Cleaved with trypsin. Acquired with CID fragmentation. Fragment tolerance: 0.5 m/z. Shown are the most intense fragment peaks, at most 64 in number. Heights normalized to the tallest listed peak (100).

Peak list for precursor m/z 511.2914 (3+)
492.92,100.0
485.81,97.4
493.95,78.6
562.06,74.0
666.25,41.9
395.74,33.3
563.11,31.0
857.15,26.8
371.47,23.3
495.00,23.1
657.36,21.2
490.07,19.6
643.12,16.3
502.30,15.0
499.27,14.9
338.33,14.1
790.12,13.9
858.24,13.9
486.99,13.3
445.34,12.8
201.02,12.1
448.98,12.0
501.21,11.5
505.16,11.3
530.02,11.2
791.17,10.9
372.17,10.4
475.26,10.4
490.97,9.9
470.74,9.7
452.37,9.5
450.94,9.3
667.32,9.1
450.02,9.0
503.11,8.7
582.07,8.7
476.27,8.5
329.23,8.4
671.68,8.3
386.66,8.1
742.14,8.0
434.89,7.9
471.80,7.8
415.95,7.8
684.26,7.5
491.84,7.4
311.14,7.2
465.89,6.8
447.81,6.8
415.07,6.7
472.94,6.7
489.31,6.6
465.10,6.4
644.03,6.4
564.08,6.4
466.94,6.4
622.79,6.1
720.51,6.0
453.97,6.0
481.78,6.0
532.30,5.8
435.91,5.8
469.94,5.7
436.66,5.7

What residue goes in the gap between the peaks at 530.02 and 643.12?
The gap comes to 113.10. The residue that fits is leucine or isoleucine (L/I), residue mass 113.08.

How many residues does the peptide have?
It has 15 residues.

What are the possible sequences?
SLISEIVDIGSASLK
Estimated probability: 99%

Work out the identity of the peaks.
485.81 (b9(2+)), 562.06 (y6), 666.25 (y13(2+)), 395.74 (y8(2+)), 563.11 (y6 iso1), 857.15 (b8), 371.47 (b7(2+)), 643.12 (b6), 338.33 (y7(2+)), 790.12 (y8), 858.24 (b8 iso1), 445.34 (y9(2+)), 201.02 (b2 or b4(2+)), 530.02 (b5), 742.14 (b7), 684.26 (b14-H2O(2+)), 644.03 (b6 iso1)

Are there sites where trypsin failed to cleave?
Missed cleavages: none.

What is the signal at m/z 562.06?
Identity of m/z 562.06: y6 - the last 6 residues (GSASLK), charge 1+.

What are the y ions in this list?
y6, y7, y8, y9 and y13.